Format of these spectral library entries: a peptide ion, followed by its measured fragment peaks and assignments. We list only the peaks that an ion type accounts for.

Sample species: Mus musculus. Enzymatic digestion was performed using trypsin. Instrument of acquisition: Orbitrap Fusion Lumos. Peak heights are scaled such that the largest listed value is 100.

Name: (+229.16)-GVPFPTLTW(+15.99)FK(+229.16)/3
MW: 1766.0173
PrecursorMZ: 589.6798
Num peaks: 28
120.081 7 imm F
171.113 7 int(PT-CO)
181.097 13 int(PT-H2O)
197.128 3 int(VP)
199.107 6 int(PT)
230.170 29 cleaved tag
287.191 6 b1
304.129 5 int(TW(+15.99))
358.265 12 a2
376.276 60 y1
386.260 66 b2
483.313 5 b3
523.344 61 y2
602.386 22 a4
630.381 100 b4
707.408 37 y3-H2O
725.419 15 y3
800.484 5 a6
808.456 3 y4-H2O
810.471 24 b6-H2O
826.465 25 y4
828.481 23 b6
913.570 4 a7
939.549 6 y5
941.566 7 b7
1024.602 3 b8-H2O
1040.596 3 y6
1042.613 4 b8
Confidence: 90%

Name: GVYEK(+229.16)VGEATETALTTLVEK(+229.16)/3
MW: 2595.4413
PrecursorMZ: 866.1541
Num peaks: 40
102.055 8 imm E
136.076 9 imm Y
173.092 10 int(AT)
187.071 14 int(GE)
213.087 10 int(TE-H2O)
215.139 7 int(LT)
230.170 83 cleaved tag
231.098 10 int(TE)
258.109 12 int(GEA)
286.140 8 int(VGE)
358.265 9 y1-H2O
376.276 92 y1
444.263 10 b6-H2O 2+
487.307 8 y2-H2O
505.319 97 y2
546.300 9 b8 2+
604.387 100 y3
623.339 11 b10-H2O 2+
650.371 14 int(YEK(+229.16))
696.865 12 b11 2+
717.471 46 y4
738.383 7 b12-H2O 2+
738.885 12 b12-H2O 2+ M+1
773.899 9 b13-H2O 2+
774.403 16 b13-H2O 2+ M+1
782.907 14 b13 2+
806.461 49 b5
818.519 63 y5
830.447 8 b14-H2O 2+
830.951 14 b14-H2O 2+ M+1
905.529 19 b6
919.566 84 y6
962.553 8 b7
1032.649 37 y7
1091.593 13 b8
1103.688 21 y8
1162.630 8 b9
1163.628 10 b9 M+1
1204.735 12 y9
1333.773 8 y10
Confidence: 99%